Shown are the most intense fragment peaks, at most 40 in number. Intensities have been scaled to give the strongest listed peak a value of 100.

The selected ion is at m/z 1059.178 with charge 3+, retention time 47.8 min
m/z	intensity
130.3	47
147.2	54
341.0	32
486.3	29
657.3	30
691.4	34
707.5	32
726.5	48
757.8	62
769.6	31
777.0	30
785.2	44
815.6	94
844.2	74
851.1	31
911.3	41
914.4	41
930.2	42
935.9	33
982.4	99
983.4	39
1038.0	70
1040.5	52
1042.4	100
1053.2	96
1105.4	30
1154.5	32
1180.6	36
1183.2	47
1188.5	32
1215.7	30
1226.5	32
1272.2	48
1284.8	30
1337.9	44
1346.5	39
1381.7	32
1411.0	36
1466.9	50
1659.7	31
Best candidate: RTPEGSASPVPSEGGSNNPQDAPQELSPIEK - 90%
Mods: none
Elemental formula: C132H211N39O52
Measured neutral mass: 3174.512 Da
Ions assigned: 982.4 b10, 1053.2 p-H2O+++, 815.6 y7, 147.2 y1, 1040.5 y9, 726.5 y13++, 911.3 b19++, 983.4 b10 13C, 1346.5 y27++, 1411.0 y28++, 1226.5 y11, 486.3 y4

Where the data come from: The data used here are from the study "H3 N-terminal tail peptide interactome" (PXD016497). Species: Xenopus laevis. Sample conditions: material: egg extract; extract: biotinylated H3.3 N-terminal tail peptide pull-down, streptavidin beads. Proteins were digested with trypsin. These are HCD spectra acquired on Orbitrap Fusion. Fragment m/z values are accurate only to about 0.5.